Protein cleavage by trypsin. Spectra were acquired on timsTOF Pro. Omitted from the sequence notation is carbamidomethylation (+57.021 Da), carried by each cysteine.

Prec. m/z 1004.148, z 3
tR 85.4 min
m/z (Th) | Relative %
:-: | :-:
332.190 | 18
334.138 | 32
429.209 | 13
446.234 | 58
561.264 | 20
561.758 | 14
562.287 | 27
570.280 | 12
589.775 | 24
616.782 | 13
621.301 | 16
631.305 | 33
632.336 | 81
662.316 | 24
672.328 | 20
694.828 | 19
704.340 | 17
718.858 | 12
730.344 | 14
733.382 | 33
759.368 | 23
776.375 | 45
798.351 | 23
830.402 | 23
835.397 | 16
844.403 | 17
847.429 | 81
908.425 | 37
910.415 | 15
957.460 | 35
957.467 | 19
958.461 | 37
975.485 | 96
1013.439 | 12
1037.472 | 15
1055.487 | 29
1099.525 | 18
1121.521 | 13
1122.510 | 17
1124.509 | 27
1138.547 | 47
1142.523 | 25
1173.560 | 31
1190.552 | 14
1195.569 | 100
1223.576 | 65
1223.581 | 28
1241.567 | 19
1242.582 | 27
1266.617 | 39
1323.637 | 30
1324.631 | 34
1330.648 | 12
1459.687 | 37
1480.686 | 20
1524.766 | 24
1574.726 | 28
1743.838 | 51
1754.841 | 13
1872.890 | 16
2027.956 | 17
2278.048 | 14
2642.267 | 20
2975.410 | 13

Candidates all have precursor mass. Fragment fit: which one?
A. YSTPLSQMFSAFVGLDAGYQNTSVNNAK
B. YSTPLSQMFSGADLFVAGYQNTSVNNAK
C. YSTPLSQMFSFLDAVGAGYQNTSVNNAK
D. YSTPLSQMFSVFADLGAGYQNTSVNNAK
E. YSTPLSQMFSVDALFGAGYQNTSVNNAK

Answer D: YSTPLSQMFSVFADLGAGYQNTSVNNAK. Counting the matched b and y ions gives 17 for A, 15 for B, 17 for C, 22 for D and 18 for E.

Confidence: secure, 99%
Annotation:
| m/z | ion |
|---|---|
| 332.190 | y_3 |
| 446.234 | y_4 |
| 632.336 | y_6 |
| 733.382 | y_7 |
| 847.429 | y_8 |
| 975.485 | y_9 |
| 1138.547 | y_10 |
| 1195.569 | y_11 |
| 1266.617 | y_12 |
| 1323.637 | y_13 |
| 662.316 | y_13²⁺ |
| 718.858 | y_14²⁺ |
| 776.375 | y_15²⁺ |
| 562.287 | b_5 |
| 908.425 | b_8 |
| 1055.487 | b_9 |
| 1142.523 | b_10 |
| 1241.567 | b_11 |
| 1459.687 | b_13 |
| 1574.726 | b_14 |
| 1872.890 | b_18 |
| 2278.048 | b_21 |
| 429.209 | y_4-NH3 |
| 830.402 | y_8-NH3 |
| 957.467 | y_9-H2O |
| 958.461 | y_9-NH3 |
| 1121.521 | y_10-NH3 |
| 561.264 | y_10-NH3²⁺ |
| 589.775 | y_11-NH3²⁺ |
| 2642.267 | y_25-NH3 |
| 334.138 | b_3-H2O |
| 631.305 | b_6-H2O |
| 759.368 | b_7-H2O |
| 1037.472 | b_9-H2O |
| 1124.509 | b_10-H2O |
| 1223.576 | b_11-H2O |
| 704.340 | internal PLSQMF |
| 1242.582 | b_11 13C |
| 1324.631 | y_13 13C |